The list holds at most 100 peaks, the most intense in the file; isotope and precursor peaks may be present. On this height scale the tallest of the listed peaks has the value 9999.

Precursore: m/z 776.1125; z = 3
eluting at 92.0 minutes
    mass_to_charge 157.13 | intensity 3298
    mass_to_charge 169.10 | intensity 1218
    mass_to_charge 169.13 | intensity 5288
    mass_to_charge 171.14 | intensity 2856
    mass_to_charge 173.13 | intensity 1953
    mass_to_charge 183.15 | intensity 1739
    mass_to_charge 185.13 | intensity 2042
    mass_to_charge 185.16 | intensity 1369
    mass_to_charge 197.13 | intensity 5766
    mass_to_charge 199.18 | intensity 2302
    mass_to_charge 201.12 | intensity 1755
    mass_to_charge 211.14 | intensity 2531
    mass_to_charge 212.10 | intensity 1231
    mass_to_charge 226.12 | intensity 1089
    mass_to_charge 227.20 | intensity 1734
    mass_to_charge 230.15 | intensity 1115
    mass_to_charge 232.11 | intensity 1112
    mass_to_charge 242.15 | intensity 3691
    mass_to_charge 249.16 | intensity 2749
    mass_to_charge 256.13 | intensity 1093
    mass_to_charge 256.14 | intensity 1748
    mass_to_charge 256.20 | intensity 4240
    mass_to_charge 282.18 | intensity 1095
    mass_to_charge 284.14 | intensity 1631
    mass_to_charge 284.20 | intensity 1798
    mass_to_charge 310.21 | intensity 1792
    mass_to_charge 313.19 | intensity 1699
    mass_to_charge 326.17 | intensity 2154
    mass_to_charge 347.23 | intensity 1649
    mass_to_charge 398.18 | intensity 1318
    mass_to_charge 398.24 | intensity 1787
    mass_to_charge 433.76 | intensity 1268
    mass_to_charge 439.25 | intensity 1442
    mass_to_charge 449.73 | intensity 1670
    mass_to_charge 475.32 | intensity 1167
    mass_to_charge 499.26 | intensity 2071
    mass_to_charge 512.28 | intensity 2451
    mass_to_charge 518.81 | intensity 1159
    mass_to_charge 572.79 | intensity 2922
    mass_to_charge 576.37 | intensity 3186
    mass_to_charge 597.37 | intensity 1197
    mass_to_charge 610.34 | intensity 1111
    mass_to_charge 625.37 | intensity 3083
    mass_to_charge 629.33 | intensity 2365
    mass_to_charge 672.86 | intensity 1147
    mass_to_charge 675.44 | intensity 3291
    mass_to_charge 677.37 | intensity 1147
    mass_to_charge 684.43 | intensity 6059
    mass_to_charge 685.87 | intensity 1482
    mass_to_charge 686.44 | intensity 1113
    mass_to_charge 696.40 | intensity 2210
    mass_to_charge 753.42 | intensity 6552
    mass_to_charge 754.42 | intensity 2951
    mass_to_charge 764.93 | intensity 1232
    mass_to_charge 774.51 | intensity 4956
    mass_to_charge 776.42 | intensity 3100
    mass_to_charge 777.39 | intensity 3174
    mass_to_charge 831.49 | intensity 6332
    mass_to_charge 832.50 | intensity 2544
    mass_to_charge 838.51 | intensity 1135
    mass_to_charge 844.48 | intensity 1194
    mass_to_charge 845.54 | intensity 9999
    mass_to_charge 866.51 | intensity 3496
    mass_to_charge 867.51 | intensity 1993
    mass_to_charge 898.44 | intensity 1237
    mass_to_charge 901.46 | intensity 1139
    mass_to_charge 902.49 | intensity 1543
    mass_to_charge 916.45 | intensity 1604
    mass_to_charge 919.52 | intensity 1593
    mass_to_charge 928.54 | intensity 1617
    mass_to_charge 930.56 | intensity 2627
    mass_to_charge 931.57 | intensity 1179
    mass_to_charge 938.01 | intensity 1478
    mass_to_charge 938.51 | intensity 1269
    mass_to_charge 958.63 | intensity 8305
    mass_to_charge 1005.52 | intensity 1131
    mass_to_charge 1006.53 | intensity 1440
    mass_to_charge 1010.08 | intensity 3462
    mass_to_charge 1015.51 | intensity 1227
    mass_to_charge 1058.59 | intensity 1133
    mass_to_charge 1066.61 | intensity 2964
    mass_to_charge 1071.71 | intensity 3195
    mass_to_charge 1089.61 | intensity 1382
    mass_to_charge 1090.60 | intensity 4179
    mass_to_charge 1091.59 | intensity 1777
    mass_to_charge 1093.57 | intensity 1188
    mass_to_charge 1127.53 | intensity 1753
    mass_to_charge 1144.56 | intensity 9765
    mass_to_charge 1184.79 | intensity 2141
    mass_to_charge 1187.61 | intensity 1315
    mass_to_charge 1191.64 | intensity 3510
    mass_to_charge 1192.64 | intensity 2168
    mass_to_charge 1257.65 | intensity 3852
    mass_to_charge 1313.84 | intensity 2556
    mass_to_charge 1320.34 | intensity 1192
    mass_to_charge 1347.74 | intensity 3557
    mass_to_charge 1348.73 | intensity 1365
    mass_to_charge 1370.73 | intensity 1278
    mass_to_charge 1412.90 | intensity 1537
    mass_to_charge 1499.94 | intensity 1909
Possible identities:
1. (cam)-IINGGIAGIIGVTC(cam)VFPLDLVK (confidence 0.65)
Precursor neutral mass: 2325.316 Da
Fragment matches: 242.15 = GIA internal | 256.20 = a2 | 284.20 = b2 | 326.17 = PLD internal | 398.24 = b3 | 439.25 = PLDL internal | 512.28 = b5 | 597.37 = a6 | 625.37 = b6 | 684.43 = y6 | 696.40 = b7 | 753.42 = b8 | 754.42 = b8 13C | 831.49 = y7 | 832.50 = y7 13C | 838.51 = a9 | 866.51 = b9 | 867.51 = b9 13C | 930.56 = y8 | 931.57 = y8 13C | 1090.60 = y9 | 1091.59 = y9 13C | 1191.64 = y10 | 1192.64 = y10 13C | 1347.74 = y12 | 1348.73 = y12 13C

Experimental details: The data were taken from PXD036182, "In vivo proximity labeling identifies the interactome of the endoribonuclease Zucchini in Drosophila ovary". The sample under study is from Drosophila melanogaster. The sample: material: ovary; genotype: transgenic Zucchini-TurboID; treatment: bait: Zucchini-TurboID; extract: streptavidin-enriched biotinylated peptides. Peptides were generated by digestion with trypsin. Tandem mass spectra were obtained on Orbitrap Eclipse by means of HCD fragmentation.